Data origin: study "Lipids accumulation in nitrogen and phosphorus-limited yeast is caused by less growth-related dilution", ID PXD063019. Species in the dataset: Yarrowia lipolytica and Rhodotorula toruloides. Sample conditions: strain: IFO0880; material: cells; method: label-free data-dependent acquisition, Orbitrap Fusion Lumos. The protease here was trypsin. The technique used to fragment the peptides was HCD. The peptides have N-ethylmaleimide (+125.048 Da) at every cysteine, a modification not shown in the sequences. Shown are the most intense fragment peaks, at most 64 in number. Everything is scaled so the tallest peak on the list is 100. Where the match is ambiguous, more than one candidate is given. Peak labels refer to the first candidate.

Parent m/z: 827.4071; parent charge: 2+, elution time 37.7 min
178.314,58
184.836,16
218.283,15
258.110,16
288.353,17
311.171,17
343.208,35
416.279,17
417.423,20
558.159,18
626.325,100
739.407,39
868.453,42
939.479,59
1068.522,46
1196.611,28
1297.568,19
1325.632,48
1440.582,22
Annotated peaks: 626.325 = y6+, 939.479 = y9+, 1325.632 = y12+, 1068.522 = y10+, 868.453 = y8+, 739.407 = y7+, 343.208 = y3+, 311.171 = b3-H2O+, 258.110 = internal-QE
Likeliest peptide: VTQEQEAELPADAPR [99%]
Modified residues: none | Formula: C69H112N20O27 | Calculated monoisotopic mass: 1652.8006 Da | Precursor error: -0.6 ppm | Explained intensity: 63% | Bond coverage: 7 of 14 | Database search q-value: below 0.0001 | Protein match: Putative membrane protein (FGENESH: predicted gene_3.370, A0A0K3CAY7) | Observed mass: 1652.800 Da | Order not shown by the fragments: V1-Q3, E4-Q5, P10-D12, A13-R15